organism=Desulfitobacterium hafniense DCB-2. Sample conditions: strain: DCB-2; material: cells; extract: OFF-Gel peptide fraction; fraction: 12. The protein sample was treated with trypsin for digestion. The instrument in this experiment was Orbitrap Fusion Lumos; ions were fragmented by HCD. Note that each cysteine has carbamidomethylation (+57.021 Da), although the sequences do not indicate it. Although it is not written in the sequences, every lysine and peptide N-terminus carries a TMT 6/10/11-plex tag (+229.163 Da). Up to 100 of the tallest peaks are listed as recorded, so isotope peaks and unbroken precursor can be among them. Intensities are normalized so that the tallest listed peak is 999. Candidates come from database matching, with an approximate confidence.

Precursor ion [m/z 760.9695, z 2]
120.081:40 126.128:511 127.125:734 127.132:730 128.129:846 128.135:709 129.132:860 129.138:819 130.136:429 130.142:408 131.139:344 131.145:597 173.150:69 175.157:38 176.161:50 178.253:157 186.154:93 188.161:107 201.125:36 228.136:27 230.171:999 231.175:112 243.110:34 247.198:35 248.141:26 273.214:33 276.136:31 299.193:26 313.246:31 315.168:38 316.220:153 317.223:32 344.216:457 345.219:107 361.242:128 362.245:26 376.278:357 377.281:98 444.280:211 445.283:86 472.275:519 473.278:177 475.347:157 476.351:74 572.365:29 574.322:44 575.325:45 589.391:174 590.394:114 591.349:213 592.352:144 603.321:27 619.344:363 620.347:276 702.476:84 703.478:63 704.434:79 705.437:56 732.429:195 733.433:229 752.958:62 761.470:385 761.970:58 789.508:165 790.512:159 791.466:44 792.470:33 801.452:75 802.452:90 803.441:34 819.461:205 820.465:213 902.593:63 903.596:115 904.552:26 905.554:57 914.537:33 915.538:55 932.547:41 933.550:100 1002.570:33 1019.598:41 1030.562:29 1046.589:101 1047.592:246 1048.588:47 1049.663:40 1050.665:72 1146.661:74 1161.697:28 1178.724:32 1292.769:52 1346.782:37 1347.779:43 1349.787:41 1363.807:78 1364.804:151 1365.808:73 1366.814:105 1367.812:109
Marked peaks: 230.171 cleaved tag; 129.132 tag reporter; 128.129 tag reporter; 129.138 tag reporter; 127.125 tag reporter; 127.132 tag reporter; 128.135 tag reporter; 131.145 tag reporter; 472.275 b2; 126.128 tag reporter; 344.216 b1; 130.136 tag reporter; 130.142 tag reporter; 619.344 b3; 376.278 y1; 131.139 tag reporter; 620.347 b3 isotope; 591.349 a3; 820.465 b5 isotope; 444.280 a2; 819.461 b5; 732.429 b4; 473.278 b2 isotope; 589.391 y3; 789.508 y5; 790.512 y5 isotope; 475.347 y2; 316.220 a1; 592.352 a3 isotope; 590.394 y3 isotope; 231.175 cleaved tag isotope; 345.219 b1 isotope; 1046.589 b7; 377.281 y1 isotope; 445.283 a2 isotope; 702.476 y4; 704.434 a4; 801.452 b5-18; 476.351 y2 isotope; 902.593 y6; 703.478 y4 isotope; 705.437 a4 isotope; 791.466 a5; 932.547 b6; 120.081 F immonium; 1049.663 y7; 315.168 internal SLN; 201.125 internal LS; 792.470 a5 isotope; 914.537 b6-18; 317.223 a1 isotope; 276.136 internal QF; 572.365 y3-17; 228.136 internal LN; 248.141 internal QF-28; 904.552 a6
First choice: NQFLSLNVK (99%)
Theoretical neutral mass: 1519.9128 Da
Precursor error: +7.6 ppm
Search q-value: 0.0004
From protein: Putative cell wall binding repeat 2-containing protein (Dhaf_4482, B8FWI5)
Neutral mass: 1519.924 Da